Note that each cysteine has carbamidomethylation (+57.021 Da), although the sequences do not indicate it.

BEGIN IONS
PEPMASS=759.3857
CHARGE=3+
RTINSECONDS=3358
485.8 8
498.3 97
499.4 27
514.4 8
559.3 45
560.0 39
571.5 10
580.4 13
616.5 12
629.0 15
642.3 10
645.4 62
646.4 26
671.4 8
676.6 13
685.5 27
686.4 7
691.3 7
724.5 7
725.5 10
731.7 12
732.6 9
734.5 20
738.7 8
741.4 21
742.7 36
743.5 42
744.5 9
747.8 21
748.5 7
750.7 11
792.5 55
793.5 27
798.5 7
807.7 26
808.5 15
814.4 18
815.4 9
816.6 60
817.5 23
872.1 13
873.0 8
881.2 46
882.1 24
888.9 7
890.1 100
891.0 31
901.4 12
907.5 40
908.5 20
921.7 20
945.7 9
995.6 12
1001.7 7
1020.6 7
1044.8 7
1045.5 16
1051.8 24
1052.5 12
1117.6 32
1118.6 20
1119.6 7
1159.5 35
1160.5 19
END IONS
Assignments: 498.3 is y(4), 645.4 is y(5), 792.5 is y(6), 907.5 is y(7), 1020.6 is y(8), 1117.6 is y(9), 559.3 is y(9)²⁺, 616.5 is y(10)²⁺, 642.3 is b(5), 814.4 is b(7), 901.4 is b(8), 1045.5 is b(10), 1159.5 is b(11), 580.4 is b(11)²⁺, 629.0 is b(12)²⁺, 685.5 is b(13)²⁺, 742.7 is b(14)²⁺, 816.6 is b(15)²⁺, 890.1 is b(16)²⁺, 1051.8 is b(19)²⁺, 514.4 is b(10)-H2O²⁺, 499.4 is y(4) 13C, 646.4 is y(5) 13C, 793.5 is y(6) 13C, 815.4 is b(7) 13C, 908.5 is y(7) 13C, 1118.6 is y(9) 13C, 1160.5 is b(11) 13C
Assignment: HEFVETASSGNPLDFFPILR
ID confidence: 0.99
PTMs: none | Calculated mass: 2275.1273 Da | Precursor mass error: +3.5 ppm | Explained intensity: 62% | Backbone bonds with an ion: 11 of 19 | Cleavage: one end was not made by the enzyme

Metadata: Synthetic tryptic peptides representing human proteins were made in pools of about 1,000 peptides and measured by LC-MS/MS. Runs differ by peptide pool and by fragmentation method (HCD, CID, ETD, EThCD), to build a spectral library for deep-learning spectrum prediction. Recorded for this sample: run type: standard; material: synthetic tryptic peptide pool. Instrument = Orbitrap Fusion ETD; fragmentation = CID. Fragments were measured at unit resolution, so match them within 0.5 m/z. Material: synthetic peptides.